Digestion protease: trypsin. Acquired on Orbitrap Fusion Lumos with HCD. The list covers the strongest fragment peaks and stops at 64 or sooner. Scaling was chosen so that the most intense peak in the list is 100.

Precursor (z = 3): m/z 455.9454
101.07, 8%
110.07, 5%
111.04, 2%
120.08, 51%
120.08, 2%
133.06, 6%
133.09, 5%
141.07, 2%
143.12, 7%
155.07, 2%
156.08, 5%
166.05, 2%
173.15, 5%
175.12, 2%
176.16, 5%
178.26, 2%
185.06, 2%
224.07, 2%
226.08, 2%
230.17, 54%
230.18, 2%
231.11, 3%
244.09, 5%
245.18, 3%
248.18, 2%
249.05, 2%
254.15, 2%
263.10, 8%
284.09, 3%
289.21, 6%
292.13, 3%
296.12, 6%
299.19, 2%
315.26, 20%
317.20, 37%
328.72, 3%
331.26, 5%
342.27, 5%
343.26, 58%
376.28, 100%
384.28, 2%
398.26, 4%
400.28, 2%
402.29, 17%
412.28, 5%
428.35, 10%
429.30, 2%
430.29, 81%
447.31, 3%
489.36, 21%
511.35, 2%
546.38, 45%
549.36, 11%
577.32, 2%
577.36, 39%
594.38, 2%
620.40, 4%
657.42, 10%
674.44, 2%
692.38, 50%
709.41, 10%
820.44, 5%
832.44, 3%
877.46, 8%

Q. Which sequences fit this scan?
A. [+229.1629]-SLFDQGLK[+229.1629], probability 99%

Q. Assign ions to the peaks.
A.
ion	m/z
immonium Q	101.07
immonium F	120.08
intact tag	230.17
DQ internal	244.09
y2^2	245.18
FD internal	263.10
a1	289.21
b1	317.20
y1	376.28
a2	402.29
b2-H2O	412.28
b2	430.29
y2	489.36
y3	546.38
a3	549.36
b3	577.36
y4-NH3	657.42
y4	674.44
b4	692.38
b5	820.44
b6	877.46

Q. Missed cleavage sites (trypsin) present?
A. Count: 0.

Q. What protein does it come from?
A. L-threonine dehydratase (ilvA, B8FYH6), residues 324 to 331.